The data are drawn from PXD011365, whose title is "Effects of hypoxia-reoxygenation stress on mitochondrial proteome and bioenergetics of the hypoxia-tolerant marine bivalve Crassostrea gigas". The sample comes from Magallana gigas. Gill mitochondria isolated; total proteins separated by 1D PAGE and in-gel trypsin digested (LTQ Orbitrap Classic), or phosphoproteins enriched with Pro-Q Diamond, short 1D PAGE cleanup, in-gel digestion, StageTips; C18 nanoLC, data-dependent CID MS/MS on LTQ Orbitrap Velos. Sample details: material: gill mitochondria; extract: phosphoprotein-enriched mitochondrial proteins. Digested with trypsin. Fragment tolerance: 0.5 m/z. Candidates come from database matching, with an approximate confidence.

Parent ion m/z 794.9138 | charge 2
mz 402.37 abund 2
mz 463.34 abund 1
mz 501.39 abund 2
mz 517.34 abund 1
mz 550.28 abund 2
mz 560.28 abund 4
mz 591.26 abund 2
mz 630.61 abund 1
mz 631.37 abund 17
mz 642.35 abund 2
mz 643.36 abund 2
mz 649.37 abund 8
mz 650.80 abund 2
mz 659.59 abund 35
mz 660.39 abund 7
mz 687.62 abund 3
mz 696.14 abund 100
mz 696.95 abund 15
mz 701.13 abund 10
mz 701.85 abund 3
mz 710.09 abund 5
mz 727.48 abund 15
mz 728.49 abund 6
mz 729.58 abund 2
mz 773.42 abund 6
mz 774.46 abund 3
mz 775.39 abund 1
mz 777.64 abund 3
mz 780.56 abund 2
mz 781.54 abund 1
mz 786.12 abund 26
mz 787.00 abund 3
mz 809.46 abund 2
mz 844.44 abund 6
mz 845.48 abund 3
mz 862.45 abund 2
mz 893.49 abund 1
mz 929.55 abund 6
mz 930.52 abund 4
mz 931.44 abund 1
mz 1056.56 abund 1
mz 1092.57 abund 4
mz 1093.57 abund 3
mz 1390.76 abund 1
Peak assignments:
501.39 → y4
727.48 → y6
929.55 → y8
1092.57 → y9
659.59 → y11²⁺
710.09 → y12²⁺
660.39 → b6
862.45 → b8
701.13 → y12-H2O²⁺
642.35 → b6-H2O
773.42 → b7-H2O
844.44 → b8-H2O
786.12 → precursor-H2O²⁺
728.49 → y6+i
930.52 → y8+i
1093.57 → y9+i
Likeliest peptide: IGTPQYMAPEVVQR 0.99
Mods: none | Precursor error: +3.2 ppm | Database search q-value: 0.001